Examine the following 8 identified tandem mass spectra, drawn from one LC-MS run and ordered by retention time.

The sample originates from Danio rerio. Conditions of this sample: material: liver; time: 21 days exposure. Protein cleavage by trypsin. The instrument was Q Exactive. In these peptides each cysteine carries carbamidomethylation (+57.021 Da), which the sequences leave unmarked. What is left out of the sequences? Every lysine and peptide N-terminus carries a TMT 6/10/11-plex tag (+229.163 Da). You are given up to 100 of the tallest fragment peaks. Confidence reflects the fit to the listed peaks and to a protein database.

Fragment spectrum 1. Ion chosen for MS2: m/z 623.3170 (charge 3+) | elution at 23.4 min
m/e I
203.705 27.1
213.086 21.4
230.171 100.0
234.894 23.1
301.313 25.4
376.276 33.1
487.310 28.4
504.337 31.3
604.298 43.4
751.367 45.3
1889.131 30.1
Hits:
1. VDCFPDGGASQQK via the M+1 peak (prob. 90%)
Monoisotopic mass: 1865.9347 Da
Backbone bonds with an ion: 4 of 12
Observed mass: 1866.929 Da (M+1 peak)
Fragment assignments: 213.086 = int PD, 230.171 = intact tag, 376.276 = y1, 487.310 = y2-NH3, 504.337 = y2, 604.298 = b3, 751.367 = b4

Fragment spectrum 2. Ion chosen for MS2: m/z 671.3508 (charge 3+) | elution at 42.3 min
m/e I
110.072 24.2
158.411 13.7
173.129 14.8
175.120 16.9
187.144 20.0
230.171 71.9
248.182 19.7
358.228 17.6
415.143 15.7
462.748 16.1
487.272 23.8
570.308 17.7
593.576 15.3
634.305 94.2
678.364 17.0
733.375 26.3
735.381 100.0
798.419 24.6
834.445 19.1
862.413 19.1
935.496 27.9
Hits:
1. AGEM[+15.9949]VETLTVGGTTMIR via the M+1 peak (prob. 99%)
Monoisotopic mass: 2010.0329 Da
Backbone bonds with an ion: 10 of 16
Observed mass: 2011.031 Da (M+1 peak)
Fragment assignments: 175.120 = y1, 230.171 = intact tag, 358.228 = b2, 487.272 = b3, 570.308 = b4-CH4SO, 634.305 = b4, 678.364 = y6, 733.375 = b5, 735.381 = y7, 798.419 = b6-CH4SO, 834.445 = y8, 862.413 = b6, 935.496 = y9

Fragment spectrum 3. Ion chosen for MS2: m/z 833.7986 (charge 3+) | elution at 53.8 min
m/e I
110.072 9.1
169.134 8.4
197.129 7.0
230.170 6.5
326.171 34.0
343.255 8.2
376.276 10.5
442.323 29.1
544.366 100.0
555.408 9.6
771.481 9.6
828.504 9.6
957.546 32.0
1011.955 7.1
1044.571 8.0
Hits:
1. IVITDGESTGTVEPVEVPAK (prob. 90%)
Monoisotopic mass: 2498.3885 Da
Backbone bonds with an ion: 9 of 19
Observed mass: 2498.374 Da
Cleavage: one end was not made by the enzyme
Fragment assignments: 169.134 = int PV-CO, 197.129 = int PV, 230.170 = intact tag, 326.171 = int VEP, 343.255 = b1, 376.276 = y1, 442.323 = b2, 544.366 = y3, 555.408 = b3, 771.481 = b5, 828.504 = b6, 957.546 = b7, 1044.571 = b8

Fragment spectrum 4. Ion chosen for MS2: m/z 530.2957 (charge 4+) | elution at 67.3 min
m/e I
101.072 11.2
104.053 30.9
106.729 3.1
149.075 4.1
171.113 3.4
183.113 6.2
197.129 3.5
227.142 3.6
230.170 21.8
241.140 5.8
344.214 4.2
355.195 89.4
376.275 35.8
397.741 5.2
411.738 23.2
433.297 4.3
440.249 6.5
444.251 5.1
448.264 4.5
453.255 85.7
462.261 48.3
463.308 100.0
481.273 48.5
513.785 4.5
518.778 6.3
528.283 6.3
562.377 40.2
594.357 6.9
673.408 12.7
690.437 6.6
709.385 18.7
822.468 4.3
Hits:
1. GGHIDLTMLGAMQVSK via the M+2 peak (prob. 99%)
Monoisotopic mass: 2115.1586 Da
Backbone bonds with an ion: 10 of 15
Observed mass: 2117.154 Da (M+2 peak)
Fragment assignments: 101.072 = immonium Q, 104.053 = immonium M, 171.113 = int LG, 230.170 = intact tag, 241.140 = b3²⁺, 344.214 = b2, 355.195 = b5²⁺, 376.275 = y1, 411.738 = b6²⁺, 453.255 = b7-H2O²⁺, 462.261 = b7²⁺, 463.308 = y2, 481.273 = b3, 518.778 = b8-H2O²⁺, 562.377 = y3, 594.357 = b4, 673.408 = y4-NH3, 690.437 = y4, 709.385 = b5, 822.468 = b6

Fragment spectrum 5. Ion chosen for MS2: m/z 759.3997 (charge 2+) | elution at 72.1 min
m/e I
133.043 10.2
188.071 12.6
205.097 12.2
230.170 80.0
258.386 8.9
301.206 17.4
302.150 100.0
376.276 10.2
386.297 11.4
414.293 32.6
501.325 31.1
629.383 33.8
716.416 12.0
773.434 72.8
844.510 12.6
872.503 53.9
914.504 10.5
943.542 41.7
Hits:
1. AISQSGVALCPW (prob. 99%)
Monoisotopic mass: 1516.7911 Da
Backbone bonds with an ion: 10 of 11
Observed mass: 1516.785 Da
Cleavage: one end was not made by the enzyme
Fragment assignments: 133.043 = immonium C(cam), 205.097 = y1, 230.170 = intact tag, 301.206 = b1, 302.150 = y2, 386.297 = a2, 414.293 = b2, 501.325 = b3, 629.383 = b4, 716.416 = b5, 773.434 = b6, 844.510 = a7, 872.503 = b7, 943.542 = b8

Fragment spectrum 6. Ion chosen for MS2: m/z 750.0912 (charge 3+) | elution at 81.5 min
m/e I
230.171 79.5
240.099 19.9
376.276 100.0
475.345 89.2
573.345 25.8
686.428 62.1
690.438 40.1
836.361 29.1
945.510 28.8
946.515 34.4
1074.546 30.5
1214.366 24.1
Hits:
1. LTELSGDEQQLISQVK via the M+2 peak (prob. 90%)
Monoisotopic mass: 2245.2571 Da
Backbone bonds with an ion: 7 of 15
Observed mass: 2247.252 Da (M+2 peak)
Fragment assignments: 230.171 = intact tag, 376.276 = y1, 475.345 = y2, 573.345 = b3, 686.428 = b4, 690.438 = y4, 945.510 = b7, 946.515 = b7+i, 1074.546 = b8

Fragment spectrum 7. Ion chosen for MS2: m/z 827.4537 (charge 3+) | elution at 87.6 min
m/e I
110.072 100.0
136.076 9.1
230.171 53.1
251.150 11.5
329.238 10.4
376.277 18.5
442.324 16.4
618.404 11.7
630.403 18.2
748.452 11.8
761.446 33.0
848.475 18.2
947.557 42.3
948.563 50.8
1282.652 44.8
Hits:
1. VLSTMSVGYDHLSLEELK via the M+1 peak (prob. 99%)
Monoisotopic mass: 2478.3446 Da
Backbone bonds with an ion: 9 of 17
Observed mass: 2479.339 Da (M+1 peak)
Fragment assignments: 110.072 = immonium H, 136.076 = immonium Y, 230.171 = intact tag, 251.150 = int HL, 329.238 = b1, 376.277 = y1, 442.324 = b2, 618.404 = y3, 630.403 = b4, 761.446 = b5, 848.475 = b6, 947.557 = b7, 948.563 = b7+i, 1282.652 = b10

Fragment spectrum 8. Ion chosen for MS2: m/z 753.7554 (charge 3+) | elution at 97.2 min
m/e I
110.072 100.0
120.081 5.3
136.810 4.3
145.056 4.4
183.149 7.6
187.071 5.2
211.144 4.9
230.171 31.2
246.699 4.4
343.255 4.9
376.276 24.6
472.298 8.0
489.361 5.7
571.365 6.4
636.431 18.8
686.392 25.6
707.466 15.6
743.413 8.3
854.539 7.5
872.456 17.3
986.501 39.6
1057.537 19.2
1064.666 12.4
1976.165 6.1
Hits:
1. LEVN[+0.9840]GENAHPLFAFLK via the M+1 peak (prob. 90%)
Monoisotopic mass: 2257.2512 Da
Backbone bonds with an ion: 14 of 15
Observed mass: 2258.244 Da (M+1 peak)
Fragment assignments: 110.072 = immonium H, 120.081 = immonium F, 183.149 = int PL-CO, 187.071 = int GE, 211.144 = int PL, 230.171 = intact tag, 343.255 = b1, 376.276 = y1, 472.298 = b2, 489.361 = y2, 571.365 = b3, 636.431 = y3, 686.392 = b4, 707.466 = y4, 743.413 = b5, 854.539 = y5, 872.456 = b6, 986.501 = b7, 1057.537 = b8, 1064.666 = y7